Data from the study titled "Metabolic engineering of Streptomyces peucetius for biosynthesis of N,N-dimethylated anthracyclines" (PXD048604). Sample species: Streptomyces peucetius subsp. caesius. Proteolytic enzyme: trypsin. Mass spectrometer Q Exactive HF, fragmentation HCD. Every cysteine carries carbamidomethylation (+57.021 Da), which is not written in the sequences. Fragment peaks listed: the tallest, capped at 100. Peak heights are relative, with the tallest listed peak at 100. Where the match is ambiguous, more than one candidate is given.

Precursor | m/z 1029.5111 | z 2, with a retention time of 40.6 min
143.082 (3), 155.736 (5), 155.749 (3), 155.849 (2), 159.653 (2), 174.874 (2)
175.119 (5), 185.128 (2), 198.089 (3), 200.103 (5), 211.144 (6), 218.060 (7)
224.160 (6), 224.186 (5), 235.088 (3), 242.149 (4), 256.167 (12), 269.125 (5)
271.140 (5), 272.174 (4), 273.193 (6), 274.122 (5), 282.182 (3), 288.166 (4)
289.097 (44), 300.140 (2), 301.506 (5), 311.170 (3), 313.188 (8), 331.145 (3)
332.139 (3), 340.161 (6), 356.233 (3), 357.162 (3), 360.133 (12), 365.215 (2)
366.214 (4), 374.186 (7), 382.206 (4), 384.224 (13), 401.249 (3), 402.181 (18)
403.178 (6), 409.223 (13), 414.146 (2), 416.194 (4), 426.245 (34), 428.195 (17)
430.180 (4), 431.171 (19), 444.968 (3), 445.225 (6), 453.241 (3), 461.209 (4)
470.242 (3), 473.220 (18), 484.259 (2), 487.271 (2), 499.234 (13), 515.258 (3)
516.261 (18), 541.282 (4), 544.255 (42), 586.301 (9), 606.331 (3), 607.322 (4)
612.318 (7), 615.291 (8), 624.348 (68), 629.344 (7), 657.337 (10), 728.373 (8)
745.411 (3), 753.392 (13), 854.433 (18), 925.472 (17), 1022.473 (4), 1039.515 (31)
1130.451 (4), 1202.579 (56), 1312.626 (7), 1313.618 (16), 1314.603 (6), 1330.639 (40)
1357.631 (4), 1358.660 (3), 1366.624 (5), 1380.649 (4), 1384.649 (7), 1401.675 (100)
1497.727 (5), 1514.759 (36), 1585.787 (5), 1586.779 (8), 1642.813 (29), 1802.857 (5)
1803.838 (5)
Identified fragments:
b2: 143.08
y1: 175.12
AL internal: 185.13
AQ internal: 200.10
CG internal: 218.06
GAI internal: 242.15
b3: 256.17
y2: 272.17
LC internal: 274.12
CGA internal: 289.10
IAQ internal: 313.19
LCG internal: 331.15
AIAQ internal: 384.22
ALCG internal: 402.18
y4-NH3: 409.22
b4: 416.19
y4: 426.25
a5: 445.23
b5: 473.22
a6: 516.26
b6: 544.26
y6-H2O: 606.33
y6-NH3: 607.32
y6: 624.35
a7: 629.34
b7: 657.34
b8: 728.37
y7: 753.39
y8: 854.43
y9: 925.47
y10-NH3: 1022.47
y10: 1039.52
y11: 1202.58
y12-H2O: 1312.63
y12-NH3: 1313.62
y12: 1330.64
y13-NH3: 1384.65
y13: 1401.68
y14-NH3: 1497.73
y14: 1514.76
y15: 1585.79
y15 isotope: 1586.78
y16: 1642.81
y17: 1802.86
What it could be:
  AALCGAIAQYNATEPTPGPR | high
Modifications: only the fixed ones | Molecular formula: C88H140N26O29S | Matched intensity: 75% | Bond coverage: 16 of 19 | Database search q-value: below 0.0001 | Measured neutral mass: 2057.008 Da